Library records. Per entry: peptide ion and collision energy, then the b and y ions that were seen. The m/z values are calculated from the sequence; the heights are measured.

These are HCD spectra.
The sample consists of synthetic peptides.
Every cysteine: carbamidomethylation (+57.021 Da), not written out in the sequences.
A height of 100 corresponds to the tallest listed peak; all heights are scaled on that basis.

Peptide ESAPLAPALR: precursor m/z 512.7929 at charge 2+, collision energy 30
175.12 7 y1
217.08 4 b2
288.12 3 b3
359.24 1 y3
369.24 100 y7^2
385.17 3 b4
404.76 11 y8^2
456.29 54 y4
498.26 1 b5
527.33 40 y5
569.29 1 b6
640.41 15 y6
737.47 44 y7
808.50 5 y8

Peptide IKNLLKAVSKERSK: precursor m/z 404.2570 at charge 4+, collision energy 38
147.11 10 y1
195.63 1 y3^2
234.14 7 y2
242.19 36 b2
260.15 2 y4^2
302.18 1 y8^3
323.21 9 b9^3
324.20 15 y5^2
356.23 34 b3
367.71 40 y6^2
390.25 29 y3
417.25 17 y7^2
420.27 1 y11^3
452.76 34 y8^2
458.28 5 y12^3
469.31 23 b4
484.32 1 b9^2
489.97 2 b13^3
500.98 4 y13^3
516.81 32 y9^2
519.29 63 y4
573.35 17 y10^2
582.40 2 b5
629.90 6 y11^2
647.38 31 y5
686.92 12 y12^2
734.42 100 y6
833.48 38 y7
904.52 57 y8
1032.62 17 y9
1145.70 5 y10

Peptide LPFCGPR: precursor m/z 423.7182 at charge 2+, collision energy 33
175.12 7 y1
211.14 10 b2
272.17 2 y2
318.65 4 y5^2
329.19 20 y3
367.18 98 y6^2
489.22 72 y4
636.29 100 y5
733.35 51 y6

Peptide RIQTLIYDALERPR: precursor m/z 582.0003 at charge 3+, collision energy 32
175.12 35 y1
214.64 23 y3^2
272.17 89 y2
371.22 100 y6^2
428.27 4 y3
499.30 11 b4
502.28 3 b8^2
510.27 8 y8^2
557.32 9 y4
612.38 25 b5
670.40 5 y5
725.47 25 b6
736.91 10 b12^2
737.90 11 y12^2
785.44 6 b13^2
794.45 23 y13^2
856.46 5 y7
888.53 3 b7
1003.56 37 b8
1074.59 6 b9
1316.72 6 b11

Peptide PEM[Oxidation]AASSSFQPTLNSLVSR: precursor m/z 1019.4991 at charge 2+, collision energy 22
175.12 6 y1
227.10 2 b2
262.15 15 y2
361.22 9 y3
374.14 14 b3
445.18 10 b4
474.30 4 y4
516.21 29 b5
561.34 7 y5
603.24 13 b6
675.38 13 y6
690.28 7 b7
777.31 8 b8
788.46 5 y7
832.93 3 y16^2
889.51 3 y8
924.38 10 b9
970.97 3 y18^2
986.56 100 y9
1052.44 46 b10
1114.62 29 y10
1250.54 2 b12
1261.69 18 y11
1348.72 18 y12
1363.62 5 b13
1435.75 17 y13
1477.66 3 b14
1522.79 23 y14
1593.82 7 y15
1664.86 4 y16
1677.78 2 b16
1776.85 4 b17